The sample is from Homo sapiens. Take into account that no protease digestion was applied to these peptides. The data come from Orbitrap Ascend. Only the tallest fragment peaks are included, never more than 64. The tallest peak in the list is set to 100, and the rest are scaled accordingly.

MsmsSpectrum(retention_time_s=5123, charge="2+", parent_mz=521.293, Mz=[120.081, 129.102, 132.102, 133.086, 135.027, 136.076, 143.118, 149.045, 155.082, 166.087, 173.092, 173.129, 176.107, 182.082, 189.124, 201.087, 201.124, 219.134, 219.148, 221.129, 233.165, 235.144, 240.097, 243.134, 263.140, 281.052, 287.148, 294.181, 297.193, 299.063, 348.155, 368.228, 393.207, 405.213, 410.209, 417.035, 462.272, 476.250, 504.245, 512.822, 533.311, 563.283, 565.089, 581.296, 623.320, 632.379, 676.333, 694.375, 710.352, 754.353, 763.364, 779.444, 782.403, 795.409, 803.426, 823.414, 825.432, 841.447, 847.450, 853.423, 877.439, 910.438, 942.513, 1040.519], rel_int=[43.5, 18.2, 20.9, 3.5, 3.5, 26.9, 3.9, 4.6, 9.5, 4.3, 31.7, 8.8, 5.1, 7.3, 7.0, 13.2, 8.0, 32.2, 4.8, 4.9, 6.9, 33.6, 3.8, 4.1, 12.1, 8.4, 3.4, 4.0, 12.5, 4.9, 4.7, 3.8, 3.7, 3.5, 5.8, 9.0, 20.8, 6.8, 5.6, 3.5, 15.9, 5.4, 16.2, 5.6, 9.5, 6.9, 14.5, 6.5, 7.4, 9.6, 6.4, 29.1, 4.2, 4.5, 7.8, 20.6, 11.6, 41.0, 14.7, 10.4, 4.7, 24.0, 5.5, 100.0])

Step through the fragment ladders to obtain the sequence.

The neutral mass is 1040.571 Da for the 2+ precursor at m/z 521.293.

Take water plus a proton (19.018) as the start and read the y series from the C-terminus:
y1 166.087: +147.069 = F
y2 294.181: +128.094 = K
y4 462.272: +168.091 = a gap that may be A + P (this step gives no order)
y5 533.311: +71.039 = A
y6 632.379: +99.068 = V
y7 779.444: +147.065 = F
y8 942.513: +163.069 = Y
End of the y ladder to MH+: 99.07 = V

b ladder, read from the N-terminal end, beginning with a proton (1.007):
b2 263.140: +262.133 = a gap that may be V + Y (this step gives no order)
b3 410.209: +147.069 = F

Combined: VYFVA[gap 168.091]KF. These steps give only the mass of each gap.

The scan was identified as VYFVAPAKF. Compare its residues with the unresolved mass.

168.091: PA, 168.090 by calculation
Peptide mass: 1040.570 Da (calculated).

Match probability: 99%
Ions assigned: F immonium 120.081; a(2) 235.144; y(7) 779.444; Y immonium 136.076; y(4) 462.272; y(5) 533.311; int PAK 297.193; b(2) 263.140; y(6) 632.379; b(3) 410.209; y(8) 942.513; y(1) 166.087; y(2) 294.181; int APAK 368.228